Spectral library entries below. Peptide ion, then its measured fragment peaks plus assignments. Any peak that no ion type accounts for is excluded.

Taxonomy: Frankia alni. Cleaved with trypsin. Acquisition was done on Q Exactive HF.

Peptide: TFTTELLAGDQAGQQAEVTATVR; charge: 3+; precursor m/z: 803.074
mz=175.119, rel_int=450, label=y1
mz=221.128, rel_int=392, label=a2
mz=244.092, rel_int=197, label=internal-AGD
mz=249.123, rel_int=232, label=b2
mz=282.145, rel_int=191, label=internal-AEV-H2O
mz=300.155, rel_int=205, label=internal-AEV
mz=301.113, rel_int=143, label=internal-GDQ
mz=332.157, rel_int=59, label=b3-H2O
mz=355.233, rel_int=57, label=internal-LLAG
mz=372.150, rel_int=152, label=internal-AGDQ
mz=375.235, rel_int=211, label=y3
mz=433.204, rel_int=108, label=b4-H2O
mz=446.271, rel_int=244, label=y4
mz=478.761, rel_int=103, label=y9-H2O++
mz=547.321, rel_int=638, label=y5
mz=562.251, rel_int=170, label=b5-H2O
mz=646.391, rel_int=627, label=y6
mz=675.331, rel_int=218, label=b6-H2O
mz=693.343, rel_int=139, label=b6
mz=775.431, rel_int=892, label=y7
mz=788.421, rel_int=200, label=b7-H2O
mz=806.424, rel_int=110, label=b7
mz=846.468, rel_int=1000, label=y8
mz=859.450, rel_int=105, label=b8-H2O
mz=877.466, rel_int=59, label=b8
mz=956.517, rel_int=51, label=y9-H2O
mz=957.498, rel_int=115, label=y9-NH3
mz=974.525, rel_int=660, label=y9
mz=1102.579, rel_int=144, label=y10
mz=1142.574, rel_int=184, label=y11-NH3
mz=1159.604, rel_int=498, label=y11
mz=1230.647, rel_int=267, label=y12
Est. probability: 0.99